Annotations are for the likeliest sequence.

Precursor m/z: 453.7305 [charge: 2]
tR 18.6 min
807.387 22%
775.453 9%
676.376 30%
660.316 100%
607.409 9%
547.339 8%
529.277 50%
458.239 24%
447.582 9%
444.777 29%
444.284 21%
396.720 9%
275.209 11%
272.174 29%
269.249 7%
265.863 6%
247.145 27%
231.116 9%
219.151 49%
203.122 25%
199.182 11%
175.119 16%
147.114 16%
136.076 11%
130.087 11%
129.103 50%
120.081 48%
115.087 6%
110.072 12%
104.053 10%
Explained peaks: {"175.119": "y(1)", "272.174": "y(2)", "458.239": "y(4)", "529.277": "y(5)", "660.316": "y(6)", "807.387": "y(7)", "247.145": "b(2)", "219.151": "a(2)", "104.053": "immonium M", "120.081": "immonium F"}
Match: VFMAGEPR (firm)
Mods: none
Theoretical neutral mass: 905.4429 Da
Precursor error: +3.9 ppm
Explained intensity: 56%
Cleavages seen: 6 of 7
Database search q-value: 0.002
Source protein: Tetratricopeptide repeat-containing protein (SAMN02745219_01512, A0A1M6FQ53)
Measured neutral mass: 905.446 Da
Peptide ends: one end was not made by the enzyme

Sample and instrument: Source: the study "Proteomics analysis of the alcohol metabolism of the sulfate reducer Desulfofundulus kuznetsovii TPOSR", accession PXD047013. The sample analysed here came from Desulfofundulus sp. TPOSR. Sample details: strain: TPOSR (DSM 110707); genome: GCF_011393055.1; material: cells; treatment: lactate (20 mM) as electron donor; time: mid-exponential phase. Protein cleavage by trypsin. Instrument and fragmentation method: Orbitrap Exploris 480, HCD.